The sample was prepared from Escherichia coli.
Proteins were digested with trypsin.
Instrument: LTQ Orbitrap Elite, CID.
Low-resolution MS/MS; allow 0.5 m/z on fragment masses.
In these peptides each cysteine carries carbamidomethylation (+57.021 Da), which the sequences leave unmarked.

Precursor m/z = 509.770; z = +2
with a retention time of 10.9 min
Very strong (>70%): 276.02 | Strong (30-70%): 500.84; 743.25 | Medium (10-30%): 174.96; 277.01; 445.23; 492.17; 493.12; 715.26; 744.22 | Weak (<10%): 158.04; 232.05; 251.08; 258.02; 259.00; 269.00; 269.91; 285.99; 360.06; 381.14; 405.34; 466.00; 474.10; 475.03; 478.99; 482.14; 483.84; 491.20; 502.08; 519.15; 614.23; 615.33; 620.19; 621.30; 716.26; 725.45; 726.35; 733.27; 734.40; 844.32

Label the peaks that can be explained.
158.04 y1-17 | 174.96 y1 | 259.00 y2-17 | 269.00 b2-17 | 276.02 y2 | 285.99 b2 | 381.14 b3-18 | 445.23 y7(2+) | 482.14 b4-18 | 500.84 p-18(2+) | 519.15 y4 | 614.23 b5 | 615.33 b5 iso1 | 620.19 y5 | 621.30 y5 iso1 | 715.26 y6-18 or a6 | 733.27 y6 | 734.40 y6 iso1 | 743.25 b6 | 744.22 b6 iso1 | 844.32 b7

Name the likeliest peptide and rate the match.
ERLTNETR
Reliability: very strong, 99%

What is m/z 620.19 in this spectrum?
For m/z 620.19, the assignment is y5: the last 5 residues (TNETR), charge 1+.

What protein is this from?
NAD(P) transhydrogenase subunit alpha (pntA, P07001), residues 8 to 15.

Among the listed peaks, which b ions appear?
b2, b5, b6 and b7.

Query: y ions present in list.
y1, y2, y4, y5, y6 and y7.